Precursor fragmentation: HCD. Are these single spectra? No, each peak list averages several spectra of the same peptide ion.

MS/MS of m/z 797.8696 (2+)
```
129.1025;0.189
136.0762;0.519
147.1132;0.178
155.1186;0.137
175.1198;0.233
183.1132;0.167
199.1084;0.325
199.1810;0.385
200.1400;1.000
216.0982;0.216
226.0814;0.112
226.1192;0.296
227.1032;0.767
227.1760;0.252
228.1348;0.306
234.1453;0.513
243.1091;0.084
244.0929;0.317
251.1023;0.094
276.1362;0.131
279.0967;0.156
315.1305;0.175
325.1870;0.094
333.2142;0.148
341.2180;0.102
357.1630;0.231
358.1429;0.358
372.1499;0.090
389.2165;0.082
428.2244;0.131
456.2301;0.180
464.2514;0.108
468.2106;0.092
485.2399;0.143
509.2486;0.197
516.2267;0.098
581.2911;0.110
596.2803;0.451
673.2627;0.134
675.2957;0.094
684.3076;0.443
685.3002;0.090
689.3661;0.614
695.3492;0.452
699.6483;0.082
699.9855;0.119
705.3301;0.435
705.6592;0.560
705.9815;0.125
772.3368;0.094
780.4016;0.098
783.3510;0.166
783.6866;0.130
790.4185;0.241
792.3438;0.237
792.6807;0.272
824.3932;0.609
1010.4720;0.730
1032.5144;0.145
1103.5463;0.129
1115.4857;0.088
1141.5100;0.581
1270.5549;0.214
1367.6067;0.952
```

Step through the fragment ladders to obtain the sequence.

For precursor m/z 797.8696 and charge 2+: neutral mass 1593.725 Da.

Stepping through the y ions from the C-terminus, beginning from water plus a proton (19.018):
y1 175.1198: +156.1020 = R
y ion 509.2486: +334.1288 = a stretch that the mass alone does not identify
y ion 596.2803: +87.0317 = S
y ion 695.3492: +99.0689 = V
y ion 824.3932: +129.0440 = E
y ion 1010.4720: +186.0788 = W
y ion 1141.5100: +131.0380 = M
y ion 1270.5549: +129.0449 = E
y ion 1367.6067: +97.0518 = P
What remains between the final y ion and the whole peptide (MH+)? 227.13 = possibly A + R, or L/I + N, or Q + V (order not shown)

b ladder (N-terminus first), start = proton (1.007):
b2 228.1348: +227.1275 = possibly A + R, or L/I + N, or Q + V (order not shown)
b3 325.1870: +97.0522 = P

These steps get as far as {227.1275}PEMWEVS{334.1288}R, leaving the gaps open.

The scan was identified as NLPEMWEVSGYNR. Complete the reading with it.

NL accounts for the 227.1275 gap (calc. 227.127).
GYN accounts for the 334.1288 gap (calc. 334.128).
Its calculated mass is 1593.725 Da, and the precursor gives 1593.725.

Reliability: very high, 99%
Explained peaks:
- imm(Y), 136.0762
- y1, 175.1198
- PE-CO internal, 199.1084
- a2, 200.1400
- PE internal, 227.1032
- b2, 228.1348
- b3, 325.1870
- PEM internal, 358.1429
- y4, 509.2486
- y5, 596.2803
- PEMWE internal, 673.2627
- y11-H2O 2+, 675.2957
- y11 2+, 684.3076
- y6, 695.3492
- PEMWEV internal, 772.3368
- y7, 824.3932
- y8, 1010.4720
- y9, 1141.5100
- y10, 1270.5549
- y11, 1367.6067